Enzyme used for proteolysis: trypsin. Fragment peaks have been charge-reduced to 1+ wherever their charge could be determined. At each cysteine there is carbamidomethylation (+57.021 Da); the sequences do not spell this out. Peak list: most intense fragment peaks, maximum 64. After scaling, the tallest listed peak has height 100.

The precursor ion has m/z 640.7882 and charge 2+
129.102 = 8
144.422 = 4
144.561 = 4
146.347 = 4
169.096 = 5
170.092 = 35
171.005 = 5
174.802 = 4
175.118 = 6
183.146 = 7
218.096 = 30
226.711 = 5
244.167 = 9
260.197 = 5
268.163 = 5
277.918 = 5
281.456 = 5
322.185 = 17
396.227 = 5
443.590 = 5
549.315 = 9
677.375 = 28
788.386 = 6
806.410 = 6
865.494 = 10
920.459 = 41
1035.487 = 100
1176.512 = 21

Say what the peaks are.
- y1+ +R, 175.118
- y2+ +F, 322.185
- y4+ +NI, 549.315
- y5+ +Q, 677.375
- y6+ +E, 806.410
- y7+ +N, 920.459
- y8+ +D, 1035.487
- a2+, 218.096

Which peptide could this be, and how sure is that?
NMDNEQNIFR
Confidence: near certain, 99%
Alternative assignments: nothing close

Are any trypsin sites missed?
No, none.

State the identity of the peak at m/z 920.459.
It is y7+ at m/z 920.459: the last 7 residues (NEQNIFR), charge 1+.

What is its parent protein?
Uncharacterized protein LOC113505117 isoform X1 (LOC113505117, A0A7E5WTG4, Trichoplusia ni), residues 555 to 564; it is shared, with other genes numbering 1.

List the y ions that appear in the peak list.
y1, y2, y4, y5, y6, y7 and y8.